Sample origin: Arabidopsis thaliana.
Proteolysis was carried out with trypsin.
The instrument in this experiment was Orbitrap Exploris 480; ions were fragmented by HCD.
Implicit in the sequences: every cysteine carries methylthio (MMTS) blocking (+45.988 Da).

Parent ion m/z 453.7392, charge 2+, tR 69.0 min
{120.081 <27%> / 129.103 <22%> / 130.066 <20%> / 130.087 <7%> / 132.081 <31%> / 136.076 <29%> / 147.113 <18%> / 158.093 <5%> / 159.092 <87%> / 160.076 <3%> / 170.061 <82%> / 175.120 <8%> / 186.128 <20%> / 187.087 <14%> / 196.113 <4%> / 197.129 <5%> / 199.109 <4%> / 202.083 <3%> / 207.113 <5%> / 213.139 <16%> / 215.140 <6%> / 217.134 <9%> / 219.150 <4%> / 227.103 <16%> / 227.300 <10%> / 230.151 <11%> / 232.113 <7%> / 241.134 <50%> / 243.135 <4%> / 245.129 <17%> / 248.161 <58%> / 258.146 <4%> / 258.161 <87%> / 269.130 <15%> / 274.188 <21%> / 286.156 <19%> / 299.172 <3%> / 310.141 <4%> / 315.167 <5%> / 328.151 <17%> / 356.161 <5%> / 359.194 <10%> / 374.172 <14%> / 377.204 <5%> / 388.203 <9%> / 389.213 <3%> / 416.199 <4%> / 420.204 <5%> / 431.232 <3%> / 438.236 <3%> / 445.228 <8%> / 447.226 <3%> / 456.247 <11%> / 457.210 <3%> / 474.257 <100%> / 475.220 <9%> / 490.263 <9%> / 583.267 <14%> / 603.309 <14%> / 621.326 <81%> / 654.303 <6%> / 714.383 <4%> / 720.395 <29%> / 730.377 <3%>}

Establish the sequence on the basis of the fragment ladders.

The neutral mass is 905.464 Da for the 2+ precursor at m/z 453.7392.

y series, C-terminal end first, starting from the mass of water plus a proton (19.018):
y1 147.113: +128.095 = K
y2 248.161: +101.048 = T
y3 377.204: +129.043 = E
y4 474.257: +97.053 = P
y5 621.326: +147.069 = F
y6 720.395: +99.069 = V
Delta (MH+ - last y): 186.08 = W

The assignment is WVFPETK, and calculation gives its mass as 905.465 Da.

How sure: 99%
Identified fragments: 147.113 = y1, 248.161 = y2, 377.204 = y3, 474.257 = y4, 621.326 = y5, 720.395 = y6, 286.156 = b2, 129.103 = y1-H2O, 130.087 = y1-NH3, 230.151 = y2-H2O, 359.194 = y3-H2O, 456.247 = y4-H2O, 258.161 = a2, 445.228 = precursor-NH3++, 199.109 = internal PE-CO, 217.134 = internal FP-CO, 227.103 = internal PE, 245.129 = internal FP, 310.141 = internal PET-H2O, 328.151 = internal PET, 356.161 = internal FPE-H2O, 374.172 = internal FPE, 475.220 = internal FPET, 120.081 = imm. F, 159.092 = imm. W